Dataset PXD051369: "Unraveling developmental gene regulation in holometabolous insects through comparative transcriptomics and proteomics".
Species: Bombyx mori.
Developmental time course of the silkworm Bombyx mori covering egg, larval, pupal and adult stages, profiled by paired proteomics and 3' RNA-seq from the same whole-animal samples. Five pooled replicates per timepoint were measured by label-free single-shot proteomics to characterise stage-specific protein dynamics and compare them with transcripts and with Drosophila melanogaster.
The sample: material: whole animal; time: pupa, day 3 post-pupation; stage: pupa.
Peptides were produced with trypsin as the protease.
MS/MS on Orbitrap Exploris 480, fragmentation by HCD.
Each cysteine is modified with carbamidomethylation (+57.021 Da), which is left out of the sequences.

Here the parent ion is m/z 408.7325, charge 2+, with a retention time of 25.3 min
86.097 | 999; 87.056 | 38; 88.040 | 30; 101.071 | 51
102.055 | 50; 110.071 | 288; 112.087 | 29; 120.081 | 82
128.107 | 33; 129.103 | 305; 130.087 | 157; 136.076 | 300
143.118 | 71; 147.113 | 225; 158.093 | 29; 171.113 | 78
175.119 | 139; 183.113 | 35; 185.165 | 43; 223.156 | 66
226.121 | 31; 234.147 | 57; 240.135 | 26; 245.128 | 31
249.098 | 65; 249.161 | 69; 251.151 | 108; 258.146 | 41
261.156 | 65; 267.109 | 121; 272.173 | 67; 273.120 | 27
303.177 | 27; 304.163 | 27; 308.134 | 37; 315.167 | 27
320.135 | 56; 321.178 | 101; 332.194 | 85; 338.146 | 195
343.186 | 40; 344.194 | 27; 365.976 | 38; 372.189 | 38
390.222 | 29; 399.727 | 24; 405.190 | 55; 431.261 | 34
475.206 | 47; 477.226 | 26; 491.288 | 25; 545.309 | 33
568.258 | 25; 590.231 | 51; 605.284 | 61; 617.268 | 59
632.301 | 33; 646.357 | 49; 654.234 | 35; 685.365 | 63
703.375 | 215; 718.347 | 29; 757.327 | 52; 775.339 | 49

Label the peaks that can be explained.
L/I immonium (86.10), N immonium (87.06), y(1)-H2O (129.10), y(1)-NH3 (130.09), a(2) (143.12), y(1) (147.11), b(2) (171.11), y(2) (261.16), internal-GTN (273.12), y(3)-NH3 (315.17), y(3) (332.19), y(7)-H2O++ (343.19), internal-GTNV (372.19), p-H2O++ (399.73), y(4) (431.26), y(5) (545.31), y(6) (646.36), y(7)-H2O (685.37), y(7) (703.38)

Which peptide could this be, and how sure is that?
IGTNVANK [very high, 99%]

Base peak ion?
The peak at m/z 86.097 is the ion L/I immonium, which here means the immonium ion of leucine or isoleucine.

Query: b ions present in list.
b2.

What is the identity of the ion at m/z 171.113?
That's b(2) at m/z 171.113, in other words the first 2 residues (IG), charge 1+.